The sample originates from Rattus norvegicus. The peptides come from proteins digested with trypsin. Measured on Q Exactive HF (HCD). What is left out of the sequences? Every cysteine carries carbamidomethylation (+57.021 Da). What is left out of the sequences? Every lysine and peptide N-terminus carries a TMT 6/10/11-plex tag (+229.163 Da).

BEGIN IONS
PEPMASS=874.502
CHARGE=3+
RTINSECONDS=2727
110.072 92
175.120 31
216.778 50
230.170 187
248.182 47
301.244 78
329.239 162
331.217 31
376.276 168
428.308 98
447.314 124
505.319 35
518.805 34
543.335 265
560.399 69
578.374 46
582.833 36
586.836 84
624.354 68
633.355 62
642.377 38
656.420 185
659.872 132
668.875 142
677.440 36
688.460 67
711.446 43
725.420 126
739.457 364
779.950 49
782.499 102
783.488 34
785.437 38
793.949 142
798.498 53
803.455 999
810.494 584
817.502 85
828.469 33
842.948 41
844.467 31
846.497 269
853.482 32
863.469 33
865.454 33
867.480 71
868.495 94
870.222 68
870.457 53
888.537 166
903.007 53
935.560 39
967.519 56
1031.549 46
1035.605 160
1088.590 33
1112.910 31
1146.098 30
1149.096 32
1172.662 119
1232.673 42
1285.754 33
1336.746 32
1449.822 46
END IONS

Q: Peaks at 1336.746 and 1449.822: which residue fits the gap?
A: The observed gap, 113.076, agrees with the residue mass of leucine or isoleucine (L/I), 113.084.

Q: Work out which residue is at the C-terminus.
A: Lysine, i.e. K.

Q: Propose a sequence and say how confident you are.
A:
- TGPVTLHTQTAIHFAEQLAK (almost certain)

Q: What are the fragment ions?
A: 230.170 = intact tag | 376.276 = y1 | 888.537 = y6 | 1035.605 = y7 | 668.875 = b11++ | 793.949 = b13++ | 659.872 = b11-H2O++ | 725.420 = b12++ | 447.314 = y2 | 1172.662 = y8 | 868.495 = prec-H2O+++ | 110.072 = H immonium | 817.502 = y5 | 586.836 = y8++ | 867.480 = b14++ | 560.399 = y3 | 624.354 = b10-H2O++ | 688.460 = y4 | 633.355 = b10++ | 967.519 = b16++ | 798.498 = b6 | 903.007 = b15++ | 1031.549 = b17++ | 1449.822 = b12 | 935.560 = b7 | 785.437 = b13-NH3++ | 582.833 = b9++ | 518.805 = b8++ | 1285.754 = y9 | 1336.746 = b11 | 331.217 = b1

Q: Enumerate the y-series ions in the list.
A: y1, y2, y3, y4, y5, y6, y7, y8 and y9.